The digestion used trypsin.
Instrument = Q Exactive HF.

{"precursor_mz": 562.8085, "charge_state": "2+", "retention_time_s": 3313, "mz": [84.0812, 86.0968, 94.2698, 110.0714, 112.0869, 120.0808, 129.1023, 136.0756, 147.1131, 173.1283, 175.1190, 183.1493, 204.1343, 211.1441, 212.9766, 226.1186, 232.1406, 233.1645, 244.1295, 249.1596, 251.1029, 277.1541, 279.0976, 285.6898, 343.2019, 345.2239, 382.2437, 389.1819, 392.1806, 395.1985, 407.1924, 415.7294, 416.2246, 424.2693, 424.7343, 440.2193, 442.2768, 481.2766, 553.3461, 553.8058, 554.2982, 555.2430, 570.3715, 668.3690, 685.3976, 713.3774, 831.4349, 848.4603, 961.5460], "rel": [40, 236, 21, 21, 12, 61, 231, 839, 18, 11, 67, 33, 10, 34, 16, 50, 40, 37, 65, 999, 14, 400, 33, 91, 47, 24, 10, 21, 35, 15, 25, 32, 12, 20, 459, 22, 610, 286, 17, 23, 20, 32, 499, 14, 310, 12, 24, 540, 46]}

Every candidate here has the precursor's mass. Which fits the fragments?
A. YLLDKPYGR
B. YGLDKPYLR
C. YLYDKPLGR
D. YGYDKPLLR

Pick C, YLYDKPLGR.

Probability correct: 99%
Fragment assignments: 175.1190 y1 +R, 232.1406 y2 +G, 345.2239 y3 +L, 442.2768 y4 +P, 570.3715 y5 +K, 285.6898 y5++, 685.3976 y6 +D, 343.2019 y6++, 848.4603 y7 +Y, 424.7343 y7++, 961.5460 y8 +L, 481.2766 y8++, 277.1541 b2 +YL, 440.2193 b3 +Y, 555.2430 b4 +D, 424.2693 y4-H2O, 553.3461 y5-NH3, 668.3690 y6-NH3, 831.4349 y7-NH3, 415.7294 y7-H2O++, 416.2246 y7-NH3++, 249.1596 a2, 553.8058 precursor-H2O++, 554.2982 precursor-NH3++, 183.1493 PL-CO internal, 211.1441 PL internal, 244.1295 DK internal, 251.1029 YD-CO internal, 279.0976 YD internal, 392.1806 LYD internal, 407.1924 YDK internal, 84.0812 immonium K-NH3, 86.0968 immonium L/I, 112.0869 immonium R-NH3, 136.0756 immonium Y